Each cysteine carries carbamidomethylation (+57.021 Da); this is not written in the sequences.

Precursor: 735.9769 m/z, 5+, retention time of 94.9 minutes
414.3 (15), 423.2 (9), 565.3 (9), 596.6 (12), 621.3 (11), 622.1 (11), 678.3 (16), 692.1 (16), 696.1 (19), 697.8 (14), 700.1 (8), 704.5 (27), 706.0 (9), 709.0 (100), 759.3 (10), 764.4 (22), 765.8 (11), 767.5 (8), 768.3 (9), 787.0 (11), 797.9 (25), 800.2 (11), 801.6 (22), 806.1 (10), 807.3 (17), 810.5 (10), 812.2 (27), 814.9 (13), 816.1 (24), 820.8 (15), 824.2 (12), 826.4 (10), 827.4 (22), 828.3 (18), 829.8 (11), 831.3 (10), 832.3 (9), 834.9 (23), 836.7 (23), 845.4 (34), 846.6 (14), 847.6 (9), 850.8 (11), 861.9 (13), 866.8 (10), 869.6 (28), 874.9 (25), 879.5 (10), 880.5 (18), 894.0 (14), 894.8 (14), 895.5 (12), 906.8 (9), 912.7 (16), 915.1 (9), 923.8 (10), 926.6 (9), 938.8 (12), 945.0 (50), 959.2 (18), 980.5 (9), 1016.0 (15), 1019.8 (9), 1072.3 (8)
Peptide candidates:
* EALKKCDPETTLFLIASKTFTTAETCTNAKSAK 0.90
Modifications: only the fixed ones
Molecular formula: C159H263N41O54S2
Precursor error: -1.5 ppm
Share of listed intensity explained: 12%
Cleavages seen: 6 of 32
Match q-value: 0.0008
From protein: Glucose-6-phosphate isomerase (pgi1, P78917)
Residues: 199-231
Species: Schizosaccharomyces pombe
Order not fixed by the main ion series: E1-D7, P8-F13, A16-E24, C26-K33
Identified fragments:
414.3 15 ?
423.2 9 b7 2+
565.3 9 ?
596.6 12 ?
621.3 11 ?
622.1 11 ?
678.3 16 ?
692.1 16 ?
696.1 19 ?
697.8 14 ?
700.1 8 ?
704.5 27 ?
706.0 9 ?
709.0 100 ?
759.3 10 ?
764.4 22 ?
765.8 11 ?
767.5 8 b13 2+
768.3 9 ?
787.0 11 ?
797.9 25 ?
800.2 11 ?
801.6 22 ?
806.1 10 ?
807.3 17 ?
810.5 10 ?
812.2 27 ?
814.9 13 ?
816.1 24 ?
820.8 15 ?
824.2 12 b14 2+
826.4 10 ?
827.4 22 ?
828.3 18 ?
829.8 11 ?
831.3 10 ?
832.3 9 ?
834.9 23 ?
836.7 23 ?
845.4 34 b7
846.6 14 b7 iso1
847.6 9 ?
850.8 11 ?
861.9 13 ?
866.8 10 ?
869.6 28 ?
874.9 25 ?
879.5 10 y8
880.5 18 ?
894.0 14 ?
894.8 14 ?
895.5 12 ?
906.8 9 ?
912.7 16 ?
915.1 9 ?
923.8 10 ?
926.6 9 ?
938.8 12 ?
945.0 50 ?
959.2 18 y18 2+
980.5 9 y9
1016.0 15 ?
1019.8 9 ?
1072.3 8 y20 2+

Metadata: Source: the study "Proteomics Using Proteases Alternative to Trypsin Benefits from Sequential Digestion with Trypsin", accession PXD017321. organism=Schizosaccharomyces pombe OY26. Recorded with CID fragmentation (instrument: LTQ Orbitrap Elite). Fragment tolerance: 0.5 m/z.